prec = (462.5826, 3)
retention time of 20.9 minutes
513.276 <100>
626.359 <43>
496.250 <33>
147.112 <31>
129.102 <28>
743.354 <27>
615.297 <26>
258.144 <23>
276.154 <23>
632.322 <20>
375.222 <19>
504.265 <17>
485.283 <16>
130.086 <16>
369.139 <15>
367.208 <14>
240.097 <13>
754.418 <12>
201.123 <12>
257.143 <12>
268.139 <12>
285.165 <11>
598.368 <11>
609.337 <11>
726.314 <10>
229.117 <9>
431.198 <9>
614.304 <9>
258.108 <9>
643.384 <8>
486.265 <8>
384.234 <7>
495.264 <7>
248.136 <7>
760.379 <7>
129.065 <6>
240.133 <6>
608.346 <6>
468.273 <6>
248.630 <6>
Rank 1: QRVELQQEVEK
Est. probability: 99%
Modifications: none; Calculated monoisotopic mass: 1384.7310 Da; Precursor mass error: -3.7 ppm; Intensity explained: 88%; Backbone bonds with an ion: 9 of 10; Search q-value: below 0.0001; Organism: Homo sapiens; Order not fixed by the main ion series: Q1-R2
Labelled peaks: 513.276: b4; 626.359: b5; 496.250: b4-NH3; 147.112: y1; 129.102: y1-H2O; 743.354: y6-NH3; 615.297: y5-NH3; 258.144: y2-H2O; 276.154: y2; 632.322: y5; 375.222: y3; 504.265: y4; 485.283: a4; 130.086: y1-NH3; 367.208: b3-NH3; 240.097: internal QE-H2O; 754.418: b6; 201.123: internal VE-CO; 257.143: b4 2+; 268.139: b2-NH3; 285.165: b2; 598.368: a5; 609.337: b5-NH3; 229.117: internal VE; 258.108: internal QE; 384.234: b3; 495.264: b4-H2O; 248.136: b4-H2O 2+; 760.379: y6; 608.346: b5-H2O; 248.630: b4-NH3 2+

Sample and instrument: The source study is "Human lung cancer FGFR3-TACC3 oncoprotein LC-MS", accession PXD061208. Sample organism: Homo sapiens. The study looks for interaction partners that may mediate oncogenesis driven by the FGFR3-TACC3 fusion in lung cancer. FLAG immunoprecipitates from A549 cells expressing FGFR3 or one of two FGFR3-TACC3 fusion variants (FTS, FTL) were analysed by label-free quantitative proteomics. Experimental condition: strain: A549; material: cell lysate immunoprecipitate; genotype: FGFR3 overexpression; extract: anti-FLAG immunoprecipitation. Peptides were produced with trypsin as the protease. The instrument was Orbitrap Exploris 480, and the fragmentation method was HCD.